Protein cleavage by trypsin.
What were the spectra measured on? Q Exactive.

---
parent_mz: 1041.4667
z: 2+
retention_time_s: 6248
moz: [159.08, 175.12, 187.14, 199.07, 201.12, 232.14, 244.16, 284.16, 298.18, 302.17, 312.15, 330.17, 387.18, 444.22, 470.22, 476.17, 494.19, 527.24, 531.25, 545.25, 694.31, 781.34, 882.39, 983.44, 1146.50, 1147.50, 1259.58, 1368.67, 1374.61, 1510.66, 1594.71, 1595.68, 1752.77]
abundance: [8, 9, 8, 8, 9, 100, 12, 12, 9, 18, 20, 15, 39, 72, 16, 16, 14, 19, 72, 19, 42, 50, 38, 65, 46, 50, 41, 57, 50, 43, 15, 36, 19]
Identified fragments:
| m/z | ion |
|---|---|
| 159.08 | internal-GT |
| 175.12 | y1 |
| 199.07 | b2-H2O |
| 201.12 | internal-SI |
| 232.14 | y2 |
| 302.17 | a3 |
| 312.15 | b3-H2O |
| 330.17 | b3 |
| 387.18 | b4 |
| 444.22 | y4 |
| 470.22 | b5-H2O |
| 527.24 | b6-H2O |
| 531.25 | y5 |
| 545.25 | b6 |
| 694.31 | y6 |
| 781.34 | y7 |
| 882.39 | y8 |
| 983.44 | y9 |
| 1146.50 | y10 |
| 1147.50 | y10 13C |
| 1259.58 | y11 |
| 1374.61 | y12 |
| 1594.71 | y14 |
| 1752.77 | y16 |
Match: (+42.01)-SSIGTGYDLYTTSYSPDGR
Conf.: near certain, 99%
Formula: C90H132N22O35; Precursor mass error: -1.8 ppm; Share of listed intensity explained: 80%; Cleavages seen: 15 of 18; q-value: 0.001